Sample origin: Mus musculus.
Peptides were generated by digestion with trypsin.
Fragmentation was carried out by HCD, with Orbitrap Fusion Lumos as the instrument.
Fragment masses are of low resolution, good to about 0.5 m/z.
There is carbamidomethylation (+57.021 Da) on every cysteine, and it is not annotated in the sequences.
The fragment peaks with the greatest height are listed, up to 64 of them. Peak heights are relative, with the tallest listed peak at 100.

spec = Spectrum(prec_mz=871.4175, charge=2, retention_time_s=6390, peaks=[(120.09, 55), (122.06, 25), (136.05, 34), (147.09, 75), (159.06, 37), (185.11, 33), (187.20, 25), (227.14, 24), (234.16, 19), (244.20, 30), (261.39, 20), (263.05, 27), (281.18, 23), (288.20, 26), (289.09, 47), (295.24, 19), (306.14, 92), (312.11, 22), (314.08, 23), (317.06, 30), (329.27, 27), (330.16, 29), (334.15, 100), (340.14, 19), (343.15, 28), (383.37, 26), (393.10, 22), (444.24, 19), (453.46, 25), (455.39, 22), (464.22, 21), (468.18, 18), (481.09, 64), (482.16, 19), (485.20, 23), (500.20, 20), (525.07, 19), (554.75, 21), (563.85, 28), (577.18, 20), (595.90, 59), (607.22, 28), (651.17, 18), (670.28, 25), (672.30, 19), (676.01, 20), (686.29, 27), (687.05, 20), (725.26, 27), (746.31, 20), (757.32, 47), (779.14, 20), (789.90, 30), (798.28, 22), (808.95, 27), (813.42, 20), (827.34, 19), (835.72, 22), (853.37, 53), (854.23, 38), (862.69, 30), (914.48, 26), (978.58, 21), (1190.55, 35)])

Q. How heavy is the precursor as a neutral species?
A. The calculation (m/z − 1.00728) × 2 returns 1740.820 Da.

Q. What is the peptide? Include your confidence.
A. WFFAPDGSQEALM[+15.9949]VK (prob. 0.99)

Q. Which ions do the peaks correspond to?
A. Imm-F 120.09, y1 147.09, a2 306.14, b2 334.15, y3 393.10, b3 481.09, b3 iso1 482.16, y5 577.18, y11^2 595.90, b6-H2O 746.31, parent-H2O^2 862.69, y9 978.58, y11 1190.55

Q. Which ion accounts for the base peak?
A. Peak at m/z 334.15, assigned b2: the first 2 residues (WF), charge 1+.

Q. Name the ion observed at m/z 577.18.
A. m/z 577.18 is assigned as y5, that is, the last 5 residues (ALMVK), charge 1+.

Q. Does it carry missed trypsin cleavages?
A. None present.